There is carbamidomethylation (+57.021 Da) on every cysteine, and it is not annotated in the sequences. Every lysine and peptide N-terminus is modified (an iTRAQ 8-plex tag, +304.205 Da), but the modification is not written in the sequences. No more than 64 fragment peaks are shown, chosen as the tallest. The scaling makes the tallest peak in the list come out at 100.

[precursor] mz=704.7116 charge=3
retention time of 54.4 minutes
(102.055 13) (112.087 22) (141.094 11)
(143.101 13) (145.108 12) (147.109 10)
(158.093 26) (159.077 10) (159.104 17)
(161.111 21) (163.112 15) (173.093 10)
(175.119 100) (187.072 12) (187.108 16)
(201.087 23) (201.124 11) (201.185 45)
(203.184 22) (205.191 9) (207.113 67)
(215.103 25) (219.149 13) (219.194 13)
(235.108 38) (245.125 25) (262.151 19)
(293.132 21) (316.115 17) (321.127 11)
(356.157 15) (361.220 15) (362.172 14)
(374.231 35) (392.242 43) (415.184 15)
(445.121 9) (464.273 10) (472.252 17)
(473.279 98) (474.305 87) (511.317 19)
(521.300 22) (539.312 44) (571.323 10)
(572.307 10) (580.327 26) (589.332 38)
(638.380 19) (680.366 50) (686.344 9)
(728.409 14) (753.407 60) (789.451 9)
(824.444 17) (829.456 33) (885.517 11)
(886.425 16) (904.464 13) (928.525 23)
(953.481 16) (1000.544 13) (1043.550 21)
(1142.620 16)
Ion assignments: 175.119 y1, 262.151 y2, 361.220 y3, 474.305 y4, 589.332 y5, 473.279 y8 2+, 580.327 y10 2+, 680.366 y12 2+, 392.242 b1, 539.312 b2, 638.380 b3, 753.407 b4, 824.444 b5, 953.481 b6, 158.093 y1-NH3, 245.125 y2-NH3, 571.323 y5-H2O, 572.307 y5-NH3, 728.409 y6-NH3, 829.456 y7-NH3, 928.525 y8-NH3, 464.273 y8-H2O 2+, 1043.550 y9-NH3, 1142.620 y10-NH3, 521.300 b2-H2O, 511.317 a2, 159.077 DA-CO internal, 173.093 AE-CO internal, 187.072 DA internal, 187.108 VS internal, 201.087 AE internal, 201.124 VT internal, 215.103 VD internal, 316.115 DAE internal, 362.172 FVD internal, 415.184 VDAE internal, 472.252 DVTR internal, 102.055 E immonium, 112.087 R-NH3 immonium
First choice: SFVDAEVDVTRDIVSR
P(correct): 0.99
Could also be: -
Mods: only the fixed ones
Elemental formula: C84[13C]7H150N25[15N]O31
Precursor error: -1.7 ppm
Bonds covered: 12 of 15
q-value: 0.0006
Precursor neutral mass: 2111.113 Da

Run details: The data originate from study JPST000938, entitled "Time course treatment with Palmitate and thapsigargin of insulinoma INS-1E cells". The biological material was derived from Rattus rattus. The proteins were cleaved with trypsin. Instrument used: LTQ Orbitrap Velos. Fragmentation used: HCD.